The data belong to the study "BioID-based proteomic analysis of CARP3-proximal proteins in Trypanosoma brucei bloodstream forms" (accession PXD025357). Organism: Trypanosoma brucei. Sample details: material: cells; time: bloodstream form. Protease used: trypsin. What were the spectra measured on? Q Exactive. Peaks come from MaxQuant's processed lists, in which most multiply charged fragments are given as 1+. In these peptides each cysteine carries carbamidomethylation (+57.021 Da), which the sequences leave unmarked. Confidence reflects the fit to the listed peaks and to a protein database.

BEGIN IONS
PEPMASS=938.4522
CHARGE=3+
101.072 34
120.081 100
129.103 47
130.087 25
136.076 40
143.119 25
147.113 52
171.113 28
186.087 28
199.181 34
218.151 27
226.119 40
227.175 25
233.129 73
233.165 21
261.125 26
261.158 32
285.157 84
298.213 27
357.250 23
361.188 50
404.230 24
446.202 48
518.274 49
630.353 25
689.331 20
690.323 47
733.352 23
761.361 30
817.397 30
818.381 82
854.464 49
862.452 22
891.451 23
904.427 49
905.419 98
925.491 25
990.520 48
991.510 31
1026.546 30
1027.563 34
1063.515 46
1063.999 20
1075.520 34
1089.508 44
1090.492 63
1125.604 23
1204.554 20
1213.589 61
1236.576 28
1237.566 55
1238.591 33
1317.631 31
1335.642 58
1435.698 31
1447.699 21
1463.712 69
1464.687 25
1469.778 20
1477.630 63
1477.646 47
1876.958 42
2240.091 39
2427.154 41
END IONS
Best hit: AGPYGQIFRPDNFIFGQSGAGN[+0.9840]NWAK
Conf.: possible
Other possibilities: AGPYGQIFRPDN[+0.9840]FIFGQSGAGNNWAK (unlikely); AGPYGQ[+0.9840]IFRPDNFIFGQSGAGNNWAK (unlikely)
Protein match: Tubulin beta chain (TB927.1.2330, Q4GYY6)
Ions assigned, taking the likeliest candidate: 101.072 is a2, 120.081 is imm F, 129.103 is y1-H2O, 130.087 is y1-NH3, 136.076 is imm Y, 147.113 is y1, 186.087 is int GQ, 218.151 is y2, 226.119 is b3, 233.129 is int PY-CO, 233.165 is int IF-CO, 261.125 is int PY, 261.158 is int IF, 404.230 is y3, 446.202 is b5, 518.274 is y4, 690.323 is y6, 761.361 is y7, 817.397 is b8-NH3, 818.381 is y8, 905.419 is y9, 990.520 is b9, 1063.999 is y19²⁺, 1090.492 is y11, 1237.566 is y12, 1463.712 is b13, 2240.091 is y20